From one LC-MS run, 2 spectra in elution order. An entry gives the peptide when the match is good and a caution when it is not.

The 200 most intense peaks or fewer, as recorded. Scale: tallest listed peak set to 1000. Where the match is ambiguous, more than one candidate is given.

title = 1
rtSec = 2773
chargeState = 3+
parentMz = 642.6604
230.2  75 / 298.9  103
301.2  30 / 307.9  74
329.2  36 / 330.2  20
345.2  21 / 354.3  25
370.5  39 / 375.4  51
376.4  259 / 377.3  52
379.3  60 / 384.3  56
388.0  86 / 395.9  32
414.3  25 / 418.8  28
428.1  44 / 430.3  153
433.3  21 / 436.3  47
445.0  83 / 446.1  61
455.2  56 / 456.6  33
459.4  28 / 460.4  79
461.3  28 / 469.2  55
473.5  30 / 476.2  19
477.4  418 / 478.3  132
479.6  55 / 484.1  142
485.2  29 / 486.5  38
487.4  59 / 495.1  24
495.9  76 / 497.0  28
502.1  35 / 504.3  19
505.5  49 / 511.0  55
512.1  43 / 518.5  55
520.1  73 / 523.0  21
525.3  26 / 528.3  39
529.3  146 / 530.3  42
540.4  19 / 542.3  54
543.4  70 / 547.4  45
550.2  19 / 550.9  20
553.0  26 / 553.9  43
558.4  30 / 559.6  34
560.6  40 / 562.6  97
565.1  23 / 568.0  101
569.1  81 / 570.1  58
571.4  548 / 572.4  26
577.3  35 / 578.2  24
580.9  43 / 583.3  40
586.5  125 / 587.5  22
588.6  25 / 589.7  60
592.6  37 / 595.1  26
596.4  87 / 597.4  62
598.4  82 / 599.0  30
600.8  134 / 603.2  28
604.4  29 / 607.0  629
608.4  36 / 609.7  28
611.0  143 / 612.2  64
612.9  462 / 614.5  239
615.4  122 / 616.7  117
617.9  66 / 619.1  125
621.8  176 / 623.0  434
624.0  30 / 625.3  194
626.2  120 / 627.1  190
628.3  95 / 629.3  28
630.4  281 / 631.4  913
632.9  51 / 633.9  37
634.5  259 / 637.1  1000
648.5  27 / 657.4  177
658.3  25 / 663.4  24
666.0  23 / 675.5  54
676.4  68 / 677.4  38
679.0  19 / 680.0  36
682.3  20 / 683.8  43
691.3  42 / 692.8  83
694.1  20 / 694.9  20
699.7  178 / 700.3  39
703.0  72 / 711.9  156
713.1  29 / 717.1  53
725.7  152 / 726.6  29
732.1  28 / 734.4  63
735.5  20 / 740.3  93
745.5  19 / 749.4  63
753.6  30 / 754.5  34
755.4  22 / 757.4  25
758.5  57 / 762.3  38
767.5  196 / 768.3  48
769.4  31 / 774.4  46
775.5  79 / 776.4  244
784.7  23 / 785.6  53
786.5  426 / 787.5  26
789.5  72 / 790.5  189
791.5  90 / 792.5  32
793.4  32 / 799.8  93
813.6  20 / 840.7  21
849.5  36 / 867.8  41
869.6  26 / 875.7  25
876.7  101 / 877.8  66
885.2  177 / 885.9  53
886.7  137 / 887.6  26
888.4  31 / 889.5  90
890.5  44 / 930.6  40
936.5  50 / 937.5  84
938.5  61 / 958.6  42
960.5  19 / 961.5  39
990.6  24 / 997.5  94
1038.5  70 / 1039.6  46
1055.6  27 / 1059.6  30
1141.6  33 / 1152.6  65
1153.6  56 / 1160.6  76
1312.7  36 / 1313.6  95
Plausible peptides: {"(tmt)-VMSQN(deam)FTNC(cam)HTK(tmt)": "55%", "(tmt)-VMSQNFTN(deam)C(cam)HTK(tmt)": "40%"}
Peak identities, taking the likeliest candidate:
- y1, 376.4
- y1 iso1, 377.3
- y4++, 388.0
- y5++, 445.0
- y2, 477.4
- y2 iso1, 478.3
- b3-H2O, 529.3
- b3-H2O iso1, 530.3
- b3, 547.4
- b8-H2O++, 568.0
- y3-H2O, 596.4
- y3, 614.5
- y3 iso1, 615.4
- p-H2O+++, 637.1
- b4, 675.5
- b10++ or y10-NH3++, 725.7
- y4, 774.4
- b5, 790.5
- b5 iso1, 791.5
- y11++, 799.8
- b6, 937.5
- b6 iso1, 938.5
- b7, 1038.5
- b7 iso1, 1039.6
- b8, 1152.6
- b8 iso1, 1153.6
- b9, 1312.7

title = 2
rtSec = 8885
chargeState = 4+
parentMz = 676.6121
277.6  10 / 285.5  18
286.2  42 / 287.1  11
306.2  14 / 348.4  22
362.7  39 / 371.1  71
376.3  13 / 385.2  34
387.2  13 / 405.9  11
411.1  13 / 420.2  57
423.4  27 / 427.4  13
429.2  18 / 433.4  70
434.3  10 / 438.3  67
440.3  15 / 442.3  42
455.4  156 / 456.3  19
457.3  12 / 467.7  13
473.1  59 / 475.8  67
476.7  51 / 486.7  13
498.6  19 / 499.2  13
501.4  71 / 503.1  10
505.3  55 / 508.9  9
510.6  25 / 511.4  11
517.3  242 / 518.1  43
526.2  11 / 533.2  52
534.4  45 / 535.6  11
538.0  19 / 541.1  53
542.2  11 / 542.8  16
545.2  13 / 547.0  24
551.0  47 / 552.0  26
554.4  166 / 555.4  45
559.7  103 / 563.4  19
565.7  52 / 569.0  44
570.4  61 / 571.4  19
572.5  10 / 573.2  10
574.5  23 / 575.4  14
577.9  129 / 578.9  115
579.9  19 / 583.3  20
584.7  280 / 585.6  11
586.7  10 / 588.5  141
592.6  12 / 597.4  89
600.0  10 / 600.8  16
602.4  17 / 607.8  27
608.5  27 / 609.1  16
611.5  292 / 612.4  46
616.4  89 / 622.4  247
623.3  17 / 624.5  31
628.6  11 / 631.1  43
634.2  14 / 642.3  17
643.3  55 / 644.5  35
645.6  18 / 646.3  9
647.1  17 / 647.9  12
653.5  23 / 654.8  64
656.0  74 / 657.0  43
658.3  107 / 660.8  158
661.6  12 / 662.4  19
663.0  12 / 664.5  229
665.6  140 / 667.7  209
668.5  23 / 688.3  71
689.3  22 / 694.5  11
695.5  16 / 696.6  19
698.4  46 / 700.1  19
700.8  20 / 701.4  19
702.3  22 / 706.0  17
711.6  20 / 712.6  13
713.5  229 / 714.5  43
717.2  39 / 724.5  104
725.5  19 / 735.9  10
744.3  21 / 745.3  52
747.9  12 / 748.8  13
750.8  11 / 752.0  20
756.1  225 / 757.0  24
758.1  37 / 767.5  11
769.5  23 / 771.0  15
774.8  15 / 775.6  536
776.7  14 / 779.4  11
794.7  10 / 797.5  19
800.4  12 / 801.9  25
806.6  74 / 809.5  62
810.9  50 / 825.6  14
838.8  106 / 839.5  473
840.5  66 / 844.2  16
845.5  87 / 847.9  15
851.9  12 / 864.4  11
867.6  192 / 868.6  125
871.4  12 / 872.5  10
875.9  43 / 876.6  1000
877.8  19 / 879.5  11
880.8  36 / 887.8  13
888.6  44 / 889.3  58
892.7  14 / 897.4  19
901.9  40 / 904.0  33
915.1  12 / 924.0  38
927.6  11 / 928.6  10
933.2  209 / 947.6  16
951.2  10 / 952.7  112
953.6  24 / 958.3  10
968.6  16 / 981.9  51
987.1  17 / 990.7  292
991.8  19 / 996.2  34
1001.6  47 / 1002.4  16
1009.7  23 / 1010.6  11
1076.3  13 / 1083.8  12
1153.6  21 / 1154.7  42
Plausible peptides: {"(tmt)-GPAVGIDLGT(-h2o)TYSC(cam)VGVFQHGK(tmt)": "65%", "(tmt)-GPAVGIDLGTT(-h2o)YSC(cam)VGVFQHGK(tmt)": "20%", "(tmt)-GPAVGIDLGTTYS(-h2o)C(cam)VGVFQHGK(tmt)": "5%"}
Peak identities, taking the likeliest candidate:
- y2, 433.4
- y2 iso1, 434.3
- b3, 455.4
- b3 iso1, 456.3
- b4, 554.4
- b4 iso1, 555.4
- y3, 570.4
- y3 iso1, 571.4
- y14+++, 584.7
- b11-H2O++, 588.5
- b11++, 597.4
- b5, 611.5
- b5 iso1, 612.4
- y16+++, 660.8
- b13-H2O++, 713.5
- b6, 724.5
- b6 iso1, 725.5
- y11++, 756.1
- b7, 839.5
- b7 iso1, 840.5
- y5, 845.5
- y14-H2O++, 867.6
- y14++, 876.6
- y15++, 933.2
- b8, 952.7
- b8 iso1, 953.6
- y16++, 990.7
- y7, 1001.6
- b9, 1009.7
- b9 iso1, 1010.6

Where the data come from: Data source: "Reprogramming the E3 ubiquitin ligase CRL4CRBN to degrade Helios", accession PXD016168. Biological source: Homo sapiens. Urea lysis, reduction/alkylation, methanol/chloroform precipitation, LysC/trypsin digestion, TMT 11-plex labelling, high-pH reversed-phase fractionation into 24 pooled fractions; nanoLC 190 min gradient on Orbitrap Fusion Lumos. Conditions of this sample: run type: fraction series; strain: Jurkat; material: cells; health: T-cell acute lymphoblastic leukemia cell line; time: 4 hours; tmt channels: vehicle (DMSO) x3, ALV1 1 µM, ALV2 1 µM; fraction: 8. Protein digestion was performed with trypsin. Data were collected with CID fragmentation on Orbitrap Fusion Lumos. Fragment masses are of low resolution, good to about 0.5 m/z.